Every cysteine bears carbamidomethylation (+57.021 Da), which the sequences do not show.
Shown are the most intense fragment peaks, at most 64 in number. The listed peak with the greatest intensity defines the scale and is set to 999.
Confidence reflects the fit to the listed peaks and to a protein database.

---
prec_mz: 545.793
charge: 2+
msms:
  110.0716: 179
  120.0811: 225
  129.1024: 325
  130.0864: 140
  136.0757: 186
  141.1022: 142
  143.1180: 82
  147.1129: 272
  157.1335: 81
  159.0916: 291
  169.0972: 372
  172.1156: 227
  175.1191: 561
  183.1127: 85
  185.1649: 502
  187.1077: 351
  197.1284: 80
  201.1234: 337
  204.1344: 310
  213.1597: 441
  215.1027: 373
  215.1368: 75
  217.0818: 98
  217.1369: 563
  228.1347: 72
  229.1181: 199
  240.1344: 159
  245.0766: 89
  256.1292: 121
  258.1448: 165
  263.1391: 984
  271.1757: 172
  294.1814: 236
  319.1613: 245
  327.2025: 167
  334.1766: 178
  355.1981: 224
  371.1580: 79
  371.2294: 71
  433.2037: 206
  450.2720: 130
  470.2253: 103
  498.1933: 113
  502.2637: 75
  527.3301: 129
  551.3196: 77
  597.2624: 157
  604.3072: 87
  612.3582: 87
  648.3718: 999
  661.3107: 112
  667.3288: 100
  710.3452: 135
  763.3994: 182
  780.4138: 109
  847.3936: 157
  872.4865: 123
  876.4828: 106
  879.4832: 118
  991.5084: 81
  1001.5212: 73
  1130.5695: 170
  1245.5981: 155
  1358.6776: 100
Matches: {"VDIDPTGVFK": "near certain, 99%"}
Modifications: none; Matched intensity: 32%; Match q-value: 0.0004; Protein: 14 kDa phosphohistidine phosphatase isoform X1 (LOC118270851, A0A2H1VDJ4); Order not fixed by the main ion series: G7-V8
Assigned peaks:
648.3718	y_6
215.1027	b_2
187.1077	a_2
129.1024	y_1-H2O
147.1129	y_1
294.1814	y_2
120.0811	imm(F)
355.1981	internal-PTGV
763.3994	y_7
258.1448	internal-TGV
240.1344	internal-TGV-H2O
130.0864	y_1-NH3
450.2720	y_4
256.1292	internal-PTG
876.4828	y_8
991.5084	y_9
371.1580	internal-DPTG
551.3196	y_5
502.2637	internal-PTGVF

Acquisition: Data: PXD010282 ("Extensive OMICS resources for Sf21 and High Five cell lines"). Species in the dataset: Spodoptera frugiperda and Trichoplusia ni. Conditions of this sample: strain: Sf21; material: cells; extract: tryptic peptides, high pH reversed-phase prefractionated; method: MaxQuant Andromeda peak list, HCD FTMS. The proteins underwent trypsin digestion. Fragments with a clear isotope pattern were recalculated as singly charged ions.